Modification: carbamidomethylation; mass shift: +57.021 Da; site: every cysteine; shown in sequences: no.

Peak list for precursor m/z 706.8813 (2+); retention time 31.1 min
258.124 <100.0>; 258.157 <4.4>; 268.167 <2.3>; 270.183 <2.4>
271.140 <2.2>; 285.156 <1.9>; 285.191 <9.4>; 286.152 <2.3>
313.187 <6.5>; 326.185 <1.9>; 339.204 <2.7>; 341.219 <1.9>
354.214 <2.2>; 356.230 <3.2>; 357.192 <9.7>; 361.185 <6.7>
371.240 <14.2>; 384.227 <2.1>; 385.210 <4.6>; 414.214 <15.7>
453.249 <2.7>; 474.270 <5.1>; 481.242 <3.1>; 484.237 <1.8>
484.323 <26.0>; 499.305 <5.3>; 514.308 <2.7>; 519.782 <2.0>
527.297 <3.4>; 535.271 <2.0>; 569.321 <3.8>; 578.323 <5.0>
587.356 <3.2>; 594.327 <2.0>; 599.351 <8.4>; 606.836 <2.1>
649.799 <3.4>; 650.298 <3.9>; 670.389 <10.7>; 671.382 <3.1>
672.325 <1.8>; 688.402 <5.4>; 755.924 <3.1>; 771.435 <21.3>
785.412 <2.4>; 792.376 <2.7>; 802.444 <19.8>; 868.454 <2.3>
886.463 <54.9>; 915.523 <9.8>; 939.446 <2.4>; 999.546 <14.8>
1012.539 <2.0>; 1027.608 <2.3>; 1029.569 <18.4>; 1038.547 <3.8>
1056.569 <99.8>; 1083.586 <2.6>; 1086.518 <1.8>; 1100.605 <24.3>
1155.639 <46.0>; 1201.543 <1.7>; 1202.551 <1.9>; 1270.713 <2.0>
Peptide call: AWVGIDTADLPVR
Chance of being right: 99%
PTMs: none; Elemental formula: C64H101N17O19; Backbone bonds with an ion: 9 of 12; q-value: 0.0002; Specificity: one end was not made by the enzyme; Residues the ladder does not order: A1-W2, P11-R13
Annotation: b2 258.124, internal VGI 270.183, internal WV 286.152, y3-NH3 354.214, b3 357.192, y3 371.240, internal VGID 385.210, b4 414.214, y4 484.323, a5 499.305, y10-H2O++ 519.782, b5 527.297, y11-H2O++ 569.321, y11++ 578.323, y5 599.351, y6 670.389, y7 771.435, y8-H2O 868.454, y8 886.463, y9 999.546, y10 1056.569, y11 1155.639

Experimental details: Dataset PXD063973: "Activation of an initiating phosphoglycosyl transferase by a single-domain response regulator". Sample from Myxococcus xanthus DK 1622. Sample details: strain: DK1622 background; material: cells. Digested with trypsin. MS/MS on Orbitrap Exploris 480, fragmentation by HCD.